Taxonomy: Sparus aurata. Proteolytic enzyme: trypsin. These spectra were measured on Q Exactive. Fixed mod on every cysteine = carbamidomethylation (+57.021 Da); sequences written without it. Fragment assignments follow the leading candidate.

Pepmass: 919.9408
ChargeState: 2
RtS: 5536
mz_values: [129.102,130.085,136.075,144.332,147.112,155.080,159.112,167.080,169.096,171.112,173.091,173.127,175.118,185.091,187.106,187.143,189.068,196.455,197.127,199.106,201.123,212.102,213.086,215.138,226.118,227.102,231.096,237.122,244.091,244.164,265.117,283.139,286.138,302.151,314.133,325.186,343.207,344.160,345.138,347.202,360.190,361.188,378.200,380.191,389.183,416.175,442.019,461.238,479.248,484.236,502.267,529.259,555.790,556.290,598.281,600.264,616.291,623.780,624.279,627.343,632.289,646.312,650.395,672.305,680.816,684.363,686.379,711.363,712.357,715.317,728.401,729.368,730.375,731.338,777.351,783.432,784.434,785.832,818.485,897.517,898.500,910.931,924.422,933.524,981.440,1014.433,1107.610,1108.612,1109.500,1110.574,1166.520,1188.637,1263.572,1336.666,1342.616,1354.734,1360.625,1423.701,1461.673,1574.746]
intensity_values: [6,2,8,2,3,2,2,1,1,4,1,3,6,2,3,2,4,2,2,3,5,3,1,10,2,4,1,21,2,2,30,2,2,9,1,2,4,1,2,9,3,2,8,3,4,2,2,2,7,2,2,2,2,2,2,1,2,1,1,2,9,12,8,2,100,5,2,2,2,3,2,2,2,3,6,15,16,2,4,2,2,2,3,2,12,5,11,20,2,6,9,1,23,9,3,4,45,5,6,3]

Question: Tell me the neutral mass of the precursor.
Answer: Evaluating 2 × (m/z − 1.00728) gives 1837.867 Da.

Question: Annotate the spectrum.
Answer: 136.075 is imm(Y) | 155.080 is int. PG | 167.080 is int. PS-H2O | 171.112 is int. TP-CO | 173.091 is int. TA | 175.118 is y1 | 185.091 is int. PS | 187.143 is int. IT-CO | 197.127 is int. IT-H2O | 199.106 is int. TP | 215.138 is int. IT | 237.122 is a2 | 265.117 is b2 | 283.139 is int. PGQ | 347.202 is y3 | 360.190 is b3-H2O | 378.200 is b3 | 380.191 is int. PPGQ | 461.238 is b4-H2O | 479.248 is b4 | 623.780 is y12-NH3++ | 624.279 is y12-NH3++ 13C | 632.289 is y12++ | 646.312 is y6 | 672.305 is y13-NH3++ | 680.816 is y13++ | 712.357 is b7-H2O | 730.375 is b7 | 731.338 is y14++ | 777.351 is y7 | 910.931 is precursor-H2O++ | 924.422 is y8 | 981.440 is y9 | 1109.500 is y10 | 1166.520 is y11 | 1263.572 is y12 | 1342.616 is y13-H2O | 1360.625 is y13 | 1461.673 is y14 | 1574.746 is y15

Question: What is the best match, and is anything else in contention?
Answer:
  TYITPPGQGFMPSDTAR [99%]

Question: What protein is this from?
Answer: N(6)-L-threonylcarbamoyladenine synthase (OSGEP, A0A671VPK1), residues 54 to 70.

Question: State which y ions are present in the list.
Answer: y1, y3, y6, y7, y8, y9, y10, y11, y12, y13, y14 and y15.